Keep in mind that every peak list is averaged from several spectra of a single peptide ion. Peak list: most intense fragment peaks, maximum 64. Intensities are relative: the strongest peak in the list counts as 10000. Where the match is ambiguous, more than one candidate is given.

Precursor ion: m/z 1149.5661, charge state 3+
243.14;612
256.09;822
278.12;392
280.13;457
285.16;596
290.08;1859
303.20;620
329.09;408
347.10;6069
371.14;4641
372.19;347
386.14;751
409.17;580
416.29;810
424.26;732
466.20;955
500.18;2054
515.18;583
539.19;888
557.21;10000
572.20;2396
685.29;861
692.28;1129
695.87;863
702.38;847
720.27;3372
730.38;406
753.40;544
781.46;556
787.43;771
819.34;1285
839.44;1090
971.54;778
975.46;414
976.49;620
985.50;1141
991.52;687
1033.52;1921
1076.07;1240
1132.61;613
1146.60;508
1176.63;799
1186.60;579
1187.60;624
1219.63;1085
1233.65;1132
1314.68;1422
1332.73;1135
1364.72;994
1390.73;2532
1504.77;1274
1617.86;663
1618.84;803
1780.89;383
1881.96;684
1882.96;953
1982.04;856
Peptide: E[-18.0106]VC[+57.0215]EGYVYNSIGIVTYLNPFIGHHNGDIVGK
Probability: 99%
Formula: C157H232N40O46S | Explained intensity: 69% | Bond coverage: 18 of 30 | Taxon: Escherichia coli | Order not fixed by the main ion series: E1-C3, Y8-S10, G12-V14, T15-Y16, P19-F20, N25-D27, V29-K31
Marked peaks: b(5) at 557.21 | internal C[+57.0215]EG at 347.10 | b(3) at 371.14 | b(6) at 720.27 | y(13) at 1390.73 | b(4) at 500.18 | y(10) at 1033.52 | internal C[+57.0215]E at 290.08 | y(24)^2+ at 1314.68 | b(7) at 819.34 | y(14) at 1504.77 | y(20)^2+ at 1076.07 | a(6) at 692.28 | y(8) at 839.44 | y(17) isotope at 1882.96 | b(5)-H2O at 539.19 | y(13)^2+ at 695.87 | y(7) at 702.38 | y(4) at 416.29 | y(15) isotope at 1618.84 | y(17) at 1881.96 | y(15) at 1617.86 | y(3) at 303.20 | y(9) at 976.49 | y(21)^2+ at 1132.61 | y(11) at 1146.60 | internal C[+57.0215]EG-H2O at 329.09 | internal YN at 278.12 | internal NSIG at 372.19

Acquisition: The sample originates from Escherichia coli. These are HCD spectra.